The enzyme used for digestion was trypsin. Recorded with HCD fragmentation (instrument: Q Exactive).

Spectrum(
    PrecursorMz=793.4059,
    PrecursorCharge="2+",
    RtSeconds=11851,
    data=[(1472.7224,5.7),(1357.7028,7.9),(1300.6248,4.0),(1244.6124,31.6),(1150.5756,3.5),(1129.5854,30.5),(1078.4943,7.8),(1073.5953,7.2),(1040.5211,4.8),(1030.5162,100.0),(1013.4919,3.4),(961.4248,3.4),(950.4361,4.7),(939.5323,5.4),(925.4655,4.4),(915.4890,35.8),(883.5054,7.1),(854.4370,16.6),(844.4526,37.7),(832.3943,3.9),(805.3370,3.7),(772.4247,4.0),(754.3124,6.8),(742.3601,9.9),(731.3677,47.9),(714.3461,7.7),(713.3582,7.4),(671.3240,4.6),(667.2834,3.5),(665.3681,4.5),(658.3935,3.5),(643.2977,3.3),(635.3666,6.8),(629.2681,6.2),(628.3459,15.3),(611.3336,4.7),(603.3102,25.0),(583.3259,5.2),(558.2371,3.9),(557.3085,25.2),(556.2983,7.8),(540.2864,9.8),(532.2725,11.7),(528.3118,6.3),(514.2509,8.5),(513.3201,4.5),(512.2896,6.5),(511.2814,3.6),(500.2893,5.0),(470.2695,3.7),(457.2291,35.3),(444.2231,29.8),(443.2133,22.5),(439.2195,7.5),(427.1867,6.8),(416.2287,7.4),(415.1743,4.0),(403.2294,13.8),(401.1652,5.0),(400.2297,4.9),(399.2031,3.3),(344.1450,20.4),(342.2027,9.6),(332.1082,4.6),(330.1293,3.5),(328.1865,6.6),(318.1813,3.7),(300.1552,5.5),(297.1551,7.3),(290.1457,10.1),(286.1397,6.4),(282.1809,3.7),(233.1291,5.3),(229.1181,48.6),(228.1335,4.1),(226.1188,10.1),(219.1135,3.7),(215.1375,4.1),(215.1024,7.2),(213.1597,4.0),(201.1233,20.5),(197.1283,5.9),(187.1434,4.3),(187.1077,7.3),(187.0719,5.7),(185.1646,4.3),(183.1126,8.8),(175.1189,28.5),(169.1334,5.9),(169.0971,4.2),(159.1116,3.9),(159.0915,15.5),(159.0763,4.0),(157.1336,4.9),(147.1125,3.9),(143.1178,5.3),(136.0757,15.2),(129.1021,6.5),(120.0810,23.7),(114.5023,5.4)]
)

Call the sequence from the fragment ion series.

Precursor (2+) at m/z 793.4059: neutral mass 1584.797 Da.

The y ions, taken from the C-terminus, build up from water plus a proton (19.018):
y1 175.1189: +156.1011 = R
y2 290.1457: +115.0268 = D
y3 403.2294: +113.0837 = L/I
y4 532.2725: +129.0431 = E
y5 603.3102: +71.0377 = A
y6 731.3677: +128.0575 = Q
y7 844.4526: +113.0849 = L/I
y8 915.4890: +71.0364 = A
y9 1030.5162: +115.0272 = D
y10 1129.5854: +99.0692 = V
y11 1244.6124: +115.0270 = D
y12 1357.7028: +113.0904 = L/I
y13 1472.7224: +115.0196 = D
How far from the last y ion to MH+? 113.08 = L/I

b series read N-terminus first; origin at a proton (1.007):
b2 229.1181: +228.1108 = possibly D + L/I, or E + V, or M + P (order not shown)
b3 342.2027: +113.0846 = L/I
b4 457.2291: +115.0264 = D
b5 556.2983: +99.0692 = V
b6 671.3240: +115.0257 = D
b7 742.3601: +71.0361 = A

matched_peptide = LDLDVDAIQAELDR; calculated_mass = 1584.800 Da. The steps do not tell L from I, so the letters chosen there are not shown by the ladders.

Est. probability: 0.99
Assignments: 159.0763 [internal-DA-CO]; 175.1189 [y1]; 187.0719 [internal-DA]; 187.1077 [internal-DV-CO]; 201.1233 [a2]; 215.1024 [internal-DV]; 229.1181 [b2]; 286.1397 [internal-VDA]; 290.1457 [y2]; 300.1552 [internal-DAI]; 328.1865 [internal-LDV]; 330.1293 [internal-DVD]; 342.2027 [b3]; 344.1450 [internal-DLD]; 401.1652 [internal-DVDA]; 403.2294 [y3]; 439.2195 [b4-H2O]; 443.2133 [internal-DLDV]; 457.2291 [b4]; 532.2725 [y4]; 556.2983 [b5]; 603.3102 [y5]; 671.3240 [b6]; 713.3582 [y6-H2O]; 714.3461 [y6-NH3]; 731.3677 [y6]; 742.3601 [b7]; 844.4526 [y7]; 915.4890 [y8]; 1013.4919 [y9-NH3]; 1030.5162 [y9]; 1129.5854 [y10]; 1244.6124 [y11]; 1357.7028 [y12]; 1472.7224 [y13]